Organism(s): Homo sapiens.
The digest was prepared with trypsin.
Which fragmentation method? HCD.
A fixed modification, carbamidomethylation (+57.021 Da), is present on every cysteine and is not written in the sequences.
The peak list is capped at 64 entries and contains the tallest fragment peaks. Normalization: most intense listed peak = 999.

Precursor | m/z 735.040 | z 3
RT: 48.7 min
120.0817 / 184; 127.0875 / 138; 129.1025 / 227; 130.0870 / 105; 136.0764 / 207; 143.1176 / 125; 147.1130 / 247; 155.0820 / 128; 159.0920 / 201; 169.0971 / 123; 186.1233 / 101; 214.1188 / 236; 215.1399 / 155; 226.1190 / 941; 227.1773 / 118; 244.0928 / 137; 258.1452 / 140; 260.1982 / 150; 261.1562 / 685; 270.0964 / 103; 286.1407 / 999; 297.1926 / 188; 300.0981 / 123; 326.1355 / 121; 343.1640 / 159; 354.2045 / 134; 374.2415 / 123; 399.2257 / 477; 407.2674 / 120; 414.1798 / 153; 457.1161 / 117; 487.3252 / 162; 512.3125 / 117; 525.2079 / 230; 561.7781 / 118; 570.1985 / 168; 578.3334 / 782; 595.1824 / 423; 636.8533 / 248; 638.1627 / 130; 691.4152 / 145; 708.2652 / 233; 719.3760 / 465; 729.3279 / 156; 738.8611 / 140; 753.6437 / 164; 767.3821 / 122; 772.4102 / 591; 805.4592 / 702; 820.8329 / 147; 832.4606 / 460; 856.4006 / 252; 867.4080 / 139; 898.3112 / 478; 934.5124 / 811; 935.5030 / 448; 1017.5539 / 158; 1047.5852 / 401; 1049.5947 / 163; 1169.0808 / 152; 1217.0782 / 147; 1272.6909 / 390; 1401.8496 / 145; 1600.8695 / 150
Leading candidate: VNESSLN[Deamidated]WPQLENIGNFIK - 0.95
PTMs: deamidation on N7
Share of listed intensity explained: 36%
Order not shown by the fragments: V1-N2, S4-W8, P9-Q10
Peak assignments:
120.0817	Imm-F
129.1025	y1-18
130.0870	y1-17
147.1130	y1
159.0920	Imm-W
186.1233	a2
214.1188	b2
260.1982	y2
261.1562	y4^2+
326.1355	b3-17
343.1640	b3
407.2674	y3
578.3334	y5
636.8533	y11^2+
691.4152	y6
805.4592	y7
934.5124	y8
1047.5852	y9
1272.6909	y11